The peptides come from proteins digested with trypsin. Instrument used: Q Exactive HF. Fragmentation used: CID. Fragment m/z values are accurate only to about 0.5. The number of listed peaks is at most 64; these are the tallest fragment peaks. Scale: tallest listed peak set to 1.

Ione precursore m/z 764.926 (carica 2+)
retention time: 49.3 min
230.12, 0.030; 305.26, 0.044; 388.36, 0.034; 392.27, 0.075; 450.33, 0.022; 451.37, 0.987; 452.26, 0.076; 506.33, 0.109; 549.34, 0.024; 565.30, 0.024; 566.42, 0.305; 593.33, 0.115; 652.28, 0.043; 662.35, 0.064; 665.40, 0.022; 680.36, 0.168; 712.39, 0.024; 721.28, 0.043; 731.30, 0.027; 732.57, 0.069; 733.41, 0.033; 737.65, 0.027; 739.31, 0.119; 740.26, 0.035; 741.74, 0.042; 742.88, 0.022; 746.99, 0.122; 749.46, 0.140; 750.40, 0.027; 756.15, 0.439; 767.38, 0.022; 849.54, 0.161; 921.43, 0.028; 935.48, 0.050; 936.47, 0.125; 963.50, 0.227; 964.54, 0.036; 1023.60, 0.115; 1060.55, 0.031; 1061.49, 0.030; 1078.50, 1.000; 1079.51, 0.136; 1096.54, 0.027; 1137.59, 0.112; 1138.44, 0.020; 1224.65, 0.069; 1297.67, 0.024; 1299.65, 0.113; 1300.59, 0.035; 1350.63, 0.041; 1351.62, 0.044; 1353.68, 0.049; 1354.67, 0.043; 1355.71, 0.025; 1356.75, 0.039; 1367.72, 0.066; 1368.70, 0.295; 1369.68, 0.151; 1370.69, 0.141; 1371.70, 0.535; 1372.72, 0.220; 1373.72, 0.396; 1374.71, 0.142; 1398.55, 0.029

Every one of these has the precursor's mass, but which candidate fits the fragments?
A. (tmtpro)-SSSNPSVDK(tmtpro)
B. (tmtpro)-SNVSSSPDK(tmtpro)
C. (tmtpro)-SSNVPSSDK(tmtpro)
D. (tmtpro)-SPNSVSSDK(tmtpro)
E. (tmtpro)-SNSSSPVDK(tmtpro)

Selected: E, (tmtpro)-SNSSSPVDK(tmtpro).

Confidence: high, 99%
Explained peaks: b1 = 392.27, y1 = 451.37, y1 iso1 = 452.26, b2 = 506.33, y2-NH3 = 549.34, a3 = 565.30, y2 = 566.42, b3 = 593.33, b4-H2O = 662.35, y3 = 665.40, b4 = 680.36, a5 = 739.31, b5-H2O = 749.46, p-H2O²⁺ = 756.15, b5 = 767.38, y5 = 849.54, a7 = 935.48, y6 = 936.47, b7 = 963.50, b7 iso1 = 964.54, y7 = 1023.60, b8-H2O = 1060.55, b8 = 1078.50, b8 iso1 = 1079.51, y8 = 1137.59, y8 iso1 = 1138.44